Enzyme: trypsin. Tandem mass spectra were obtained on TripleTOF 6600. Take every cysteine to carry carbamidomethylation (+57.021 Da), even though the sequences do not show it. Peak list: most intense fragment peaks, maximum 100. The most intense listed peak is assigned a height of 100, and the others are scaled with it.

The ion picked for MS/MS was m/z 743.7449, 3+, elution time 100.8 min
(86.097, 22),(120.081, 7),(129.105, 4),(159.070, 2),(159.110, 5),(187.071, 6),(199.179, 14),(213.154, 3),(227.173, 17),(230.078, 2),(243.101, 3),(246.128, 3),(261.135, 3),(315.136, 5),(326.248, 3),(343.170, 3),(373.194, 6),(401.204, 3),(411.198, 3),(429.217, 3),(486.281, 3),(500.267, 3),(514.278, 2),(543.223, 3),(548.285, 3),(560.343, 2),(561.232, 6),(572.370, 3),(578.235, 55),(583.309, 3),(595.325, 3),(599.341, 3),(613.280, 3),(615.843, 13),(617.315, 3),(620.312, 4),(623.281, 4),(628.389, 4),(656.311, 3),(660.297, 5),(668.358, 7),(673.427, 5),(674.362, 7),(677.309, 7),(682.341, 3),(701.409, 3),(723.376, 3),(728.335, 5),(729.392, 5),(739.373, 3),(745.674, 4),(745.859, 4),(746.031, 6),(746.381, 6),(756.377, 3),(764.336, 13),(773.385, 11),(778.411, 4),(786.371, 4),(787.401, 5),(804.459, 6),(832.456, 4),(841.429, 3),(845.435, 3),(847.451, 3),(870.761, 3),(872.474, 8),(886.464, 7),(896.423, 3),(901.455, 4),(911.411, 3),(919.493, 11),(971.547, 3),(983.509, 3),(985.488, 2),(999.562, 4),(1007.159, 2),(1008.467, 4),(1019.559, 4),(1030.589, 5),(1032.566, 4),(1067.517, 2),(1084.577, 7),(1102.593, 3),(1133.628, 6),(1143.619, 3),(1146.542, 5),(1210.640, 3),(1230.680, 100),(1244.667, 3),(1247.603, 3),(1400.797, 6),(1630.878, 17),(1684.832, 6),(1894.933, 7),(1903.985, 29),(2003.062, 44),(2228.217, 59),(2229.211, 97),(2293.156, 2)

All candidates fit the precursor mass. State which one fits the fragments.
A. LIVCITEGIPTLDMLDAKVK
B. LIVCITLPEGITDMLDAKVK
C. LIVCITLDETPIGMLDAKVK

A, LIVCITEGIPTLDMLDAKVK. The matched b and y ions number 18 for A, 12 for B and 10 for C.

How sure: firm, 99%
Interpreted peaks:
m/z 86.097: immonium L/I
m/z 199.179: a2
m/z 227.173: b2
m/z 326.248: b3
m/z 373.194: internal IVC
m/z 401.204: internal ITEG
m/z 486.281: b4
m/z 560.343: y5
m/z 615.843: y11^2
m/z 668.358: y18^3
m/z 673.427: y6
m/z 804.459: y7
m/z 872.474: y16^2
m/z 886.464: b8
m/z 919.493: y8
m/z 983.509: b18-H2O^2
m/z 999.562: b9
m/z 1032.566: y9
m/z 1133.628: y10
m/z 1230.680: y11
m/z 1400.797: y13
m/z 1630.878: y15
m/z 1903.985: y17
m/z 2003.062: y18